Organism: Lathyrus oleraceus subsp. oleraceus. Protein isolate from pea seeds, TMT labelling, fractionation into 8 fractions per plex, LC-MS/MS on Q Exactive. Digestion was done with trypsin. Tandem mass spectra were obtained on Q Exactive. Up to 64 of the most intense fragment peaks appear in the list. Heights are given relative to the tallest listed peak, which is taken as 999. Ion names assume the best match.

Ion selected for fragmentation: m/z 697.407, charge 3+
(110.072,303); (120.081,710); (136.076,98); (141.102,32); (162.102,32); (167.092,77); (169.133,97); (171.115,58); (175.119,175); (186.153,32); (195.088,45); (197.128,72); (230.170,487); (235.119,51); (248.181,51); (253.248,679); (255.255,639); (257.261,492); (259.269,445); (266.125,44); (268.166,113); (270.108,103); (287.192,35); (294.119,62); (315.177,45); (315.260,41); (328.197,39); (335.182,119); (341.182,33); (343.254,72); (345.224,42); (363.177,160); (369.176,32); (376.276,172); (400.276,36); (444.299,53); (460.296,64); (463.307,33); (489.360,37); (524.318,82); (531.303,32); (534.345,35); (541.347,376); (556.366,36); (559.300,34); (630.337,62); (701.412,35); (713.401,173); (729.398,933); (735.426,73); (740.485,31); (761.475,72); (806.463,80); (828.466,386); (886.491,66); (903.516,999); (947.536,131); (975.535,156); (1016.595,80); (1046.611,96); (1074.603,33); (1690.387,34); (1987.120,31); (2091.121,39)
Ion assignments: 110.072 imm. H; 120.081 imm. F; 167.092 internal GH-CO; 169.133 internal PV-CO; 175.119 y1; 195.088 internal GH; 197.128 internal PV; 230.170 intact tag; 235.119 internal HP; 266.125 internal AGH; 268.166 internal PVA; 315.260 a1; 328.197 y3-NH3; 343.254 b1; 345.224 y3; 363.177 internal PAGH; 444.299 b2; 524.318 y5-NH3; 541.347 y5; 559.300 internal PAGHPV; 729.398 b5; 735.426 y7; 806.463 y8; 828.466 b6; 886.491 y9-NH3; 903.516 y9; 947.536 a7; 975.535 b7; 1016.595 y10; 1046.611 a8; 1074.603 b8
What it could be:
  (+229.16)-LTP(+15.99)GDVFVIPAGHPVAVR (0.35)